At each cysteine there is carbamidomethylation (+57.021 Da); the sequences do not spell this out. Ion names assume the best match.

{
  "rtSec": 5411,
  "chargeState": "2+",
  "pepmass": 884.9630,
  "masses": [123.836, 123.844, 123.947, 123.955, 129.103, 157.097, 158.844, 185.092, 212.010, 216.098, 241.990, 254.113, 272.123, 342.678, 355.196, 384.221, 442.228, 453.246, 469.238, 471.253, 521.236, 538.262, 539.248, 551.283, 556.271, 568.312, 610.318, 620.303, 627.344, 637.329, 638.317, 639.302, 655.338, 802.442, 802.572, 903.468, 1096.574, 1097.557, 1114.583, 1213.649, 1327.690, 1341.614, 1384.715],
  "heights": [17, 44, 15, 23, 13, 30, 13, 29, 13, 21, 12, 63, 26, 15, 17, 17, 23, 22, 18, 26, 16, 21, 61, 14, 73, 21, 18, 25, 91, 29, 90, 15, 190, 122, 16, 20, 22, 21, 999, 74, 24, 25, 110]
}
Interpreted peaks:
1114.58: y11
655.34: b7
802.44: y8
1384.72: y14
627.34: a7
638.32: b7-NH3
1213.65: y12
556.27: b6
254.11: b3-H2O
539.25: b6-NH3
157.10: a2
185.09: b2
637.33: b7-H2O
272.12: b3
1327.69: y13
442.23: b5
1096.57: y11-H2O
1097.56: y11-NH3
216.10: internal-NT
538.26: b6-H2O
469.24: internal-PSLGN
355.20: internal-PSLG
384.22: internal-LGNV
Possible peptides:
#1 SPSLGNVPNTPASTISAR (90%)
Chemical formula: C74H125N23O27 | Error: -0.0 ppm | Explained intensity: 85% | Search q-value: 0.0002 | Protein match: Centrosomal protein of 170 kDa protein B (Cep170b, Q80U49) | Position in protein: 1347-1364 | Precursor neutral mass: 1767.911 Da

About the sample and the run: Biological source: Mus musculus. Recorded for this sample: material: whole brain lysate immunoprecipitate; treatment: control IgG IP; extract: gel plug in-gel tryptic digest. The sample was digested using trypsin. Spectra were recorded on Q Exactive Plus using HCD fragmentation.